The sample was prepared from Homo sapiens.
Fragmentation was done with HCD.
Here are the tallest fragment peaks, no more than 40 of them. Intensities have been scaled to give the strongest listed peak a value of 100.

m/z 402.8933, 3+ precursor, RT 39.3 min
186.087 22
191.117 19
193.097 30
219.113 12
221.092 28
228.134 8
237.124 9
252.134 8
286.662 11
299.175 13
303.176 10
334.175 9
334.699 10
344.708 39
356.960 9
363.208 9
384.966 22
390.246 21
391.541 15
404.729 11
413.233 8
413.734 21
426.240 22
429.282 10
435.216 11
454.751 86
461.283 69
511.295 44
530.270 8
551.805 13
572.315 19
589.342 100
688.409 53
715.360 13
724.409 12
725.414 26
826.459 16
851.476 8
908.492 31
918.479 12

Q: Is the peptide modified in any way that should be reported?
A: Negative.

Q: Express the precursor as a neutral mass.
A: Result 1205.658 Da; calc: (m/z − 1.00728) × 3.

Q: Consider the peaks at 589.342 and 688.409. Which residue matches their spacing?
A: The residue mass of valine (V) is 99.068, which matches the gap of 99.067.

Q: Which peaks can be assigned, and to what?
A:
- 390.246: y3+
- 461.283: y4+
- 589.342: y5+
- 688.409: y6+
- 344.708: y6++
- 851.476: y7+
- 426.240: y7++
- 908.492: y8+
- 454.751: y8++
- 511.295: y9++
- 186.087: b2+
- 572.315: y5-NH3+
- 286.662: y5-NH3++
- 193.097: internal GY-CO
- 221.092: internal GY
- 228.134: internal VQ
- 334.175: internal LGY

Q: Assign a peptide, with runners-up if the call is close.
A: NALGYVQASKR
Conf.: 0.99

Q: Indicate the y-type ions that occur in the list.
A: y3, y4, y5, y6, y7, y8 and y9.

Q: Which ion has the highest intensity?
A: m/z 589.342: y5+, the last 5 residues (QASKR), charge 1+.

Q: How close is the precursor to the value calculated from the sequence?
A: +5.3 ppm, based on a calculated m/z of 402.8912.

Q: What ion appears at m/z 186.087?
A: The signal at m/z 186.087 corresponds to b2+, namely the first 2 residues (NA), charge 1+.